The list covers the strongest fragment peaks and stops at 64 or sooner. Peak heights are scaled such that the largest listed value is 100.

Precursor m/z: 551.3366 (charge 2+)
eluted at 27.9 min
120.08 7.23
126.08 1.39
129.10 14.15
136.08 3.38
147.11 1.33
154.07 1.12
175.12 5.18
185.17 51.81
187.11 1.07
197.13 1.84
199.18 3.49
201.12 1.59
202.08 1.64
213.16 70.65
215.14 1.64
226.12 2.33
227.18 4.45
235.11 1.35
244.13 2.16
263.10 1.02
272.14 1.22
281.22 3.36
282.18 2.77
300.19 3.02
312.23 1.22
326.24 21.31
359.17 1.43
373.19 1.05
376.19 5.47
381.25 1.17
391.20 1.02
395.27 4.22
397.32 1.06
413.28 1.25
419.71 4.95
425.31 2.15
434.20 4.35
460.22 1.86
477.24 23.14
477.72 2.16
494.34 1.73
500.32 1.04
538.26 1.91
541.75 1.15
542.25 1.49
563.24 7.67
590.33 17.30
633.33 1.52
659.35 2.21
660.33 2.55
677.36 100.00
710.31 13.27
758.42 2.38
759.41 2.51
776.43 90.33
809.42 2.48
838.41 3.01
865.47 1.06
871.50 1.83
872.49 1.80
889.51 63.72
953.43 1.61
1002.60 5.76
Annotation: 175.12 y1 +R; 376.19 y3 +SN; 477.24 y4 +T; 590.33 y5 +I; 677.36 y6 +S; 776.43 y7 +V; 889.51 y8 +I; 1002.60 y9 +L; 213.16 b2 +VL; 326.24 b3 +I; 425.31 b4 +V; 272.14 y2-NH3; 359.17 y3-NH3; 460.22 y4-NH3; 659.35 y6-H2O; 660.33 y6-NH3; 758.42 y7-H2O; 759.41 y7-NH3; 871.50 y8-H2O; 872.49 y8-NH3; 494.34 b5-H2O; 185.17 a2; 397.32 a4; 187.11 internal VS; 197.13 internal IT-H2O; 199.18 internal LI-CO; 201.12 internal SI; 202.08 internal SN; 215.14 internal IT; 227.18 internal LI; 282.18 internal IVS-H2O; 300.19 internal IVS; 413.28 internal LIVS
Peptide: VLIVSITSNR
Estimated confidence: 0.99
PTMs: none
Molecular formula: C48H88N14O15
Monoisotopic mass: 1100.6554 Da
Mass error: +3.0 ppm
Explained intensity: 84%
Backbone bonds with an ion: 8 of 9
Protein match: ATP synthase gamma chain (atpG, F0RHV6)
Taxon: Cellulophaga lytica
Precursor neutral mass: 1100.659 Da
Order not shown by the fragments: S8-N9

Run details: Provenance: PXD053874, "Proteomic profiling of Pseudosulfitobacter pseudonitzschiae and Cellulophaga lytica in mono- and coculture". The study's record names Cellulophaga lytica and Pseudosulfitobacter pseudonitzschiae. Experimental condition: material: cells from agar colonies; medium: RMAR agar (1.2% agar). Proteolysis was carried out with trypsin. Note that the data were acquired on Orbitrap Exploris 480 with HCD fragmentation.